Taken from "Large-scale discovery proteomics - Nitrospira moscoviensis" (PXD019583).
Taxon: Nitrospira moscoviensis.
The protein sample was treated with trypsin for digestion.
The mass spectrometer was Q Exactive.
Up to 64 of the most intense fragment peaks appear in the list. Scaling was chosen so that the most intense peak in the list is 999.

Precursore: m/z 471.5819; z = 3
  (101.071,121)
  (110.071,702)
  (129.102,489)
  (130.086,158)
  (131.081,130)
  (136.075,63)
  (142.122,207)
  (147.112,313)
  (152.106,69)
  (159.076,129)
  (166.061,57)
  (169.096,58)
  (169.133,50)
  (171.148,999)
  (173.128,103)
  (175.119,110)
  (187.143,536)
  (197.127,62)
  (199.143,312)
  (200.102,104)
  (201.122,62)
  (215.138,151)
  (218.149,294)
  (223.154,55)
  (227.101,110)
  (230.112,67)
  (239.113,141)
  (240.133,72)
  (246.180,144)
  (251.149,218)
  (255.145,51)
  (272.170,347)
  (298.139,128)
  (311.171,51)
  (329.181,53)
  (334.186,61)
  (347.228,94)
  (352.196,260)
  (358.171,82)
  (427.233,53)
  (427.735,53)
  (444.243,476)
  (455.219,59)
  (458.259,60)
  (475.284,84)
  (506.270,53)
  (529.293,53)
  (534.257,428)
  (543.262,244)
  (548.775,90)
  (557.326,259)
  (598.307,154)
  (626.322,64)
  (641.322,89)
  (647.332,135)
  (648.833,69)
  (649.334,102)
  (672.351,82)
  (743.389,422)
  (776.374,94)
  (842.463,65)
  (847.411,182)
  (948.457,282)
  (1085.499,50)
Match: ITLHTAEGDQTVK
Chance of being right: 0.99
Not ruled out: none found
Modified residues: none; Theoretical neutral mass: 1411.7307 Da; Explained intensity: 44%; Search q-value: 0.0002; Protein: DUF4340 domain-containing protein (NITMOv2_1172, A0A0K2G9H5); Taxon: Nitrospira moscoviensis; Precursor neutral mass: 1411.724 Da; Residues whose order the peaks leave open: I1-T2, G8-D9
Ions assigned: [(101.071, "imm. Q"), (110.071, "imm. H"), (129.102, "y(1)-H2O"), (130.086, "y(1)-NH3"), (147.112, "y(1)"), (187.143, "a(2)"), (197.127, "b(2)-H2O"), (215.138, "b(2)"), (246.180, "y(2)"), (311.171, "internal QTV-H2O"), (329.181, "internal QTV"), (334.186, "internal TLH-H2O"), (347.228, "y(3)"), (352.196, "internal TLH"), (458.259, "y(4)-NH3"), (475.284, "y(4)"), (534.257, "y(10)-H2O++"), (543.262, "y(10)++"), (641.322, "y(12)-H2O++"), (647.332, "y(6)"), (776.374, "y(7)"), (847.411, "y(8)"), (948.457, "y(9)")]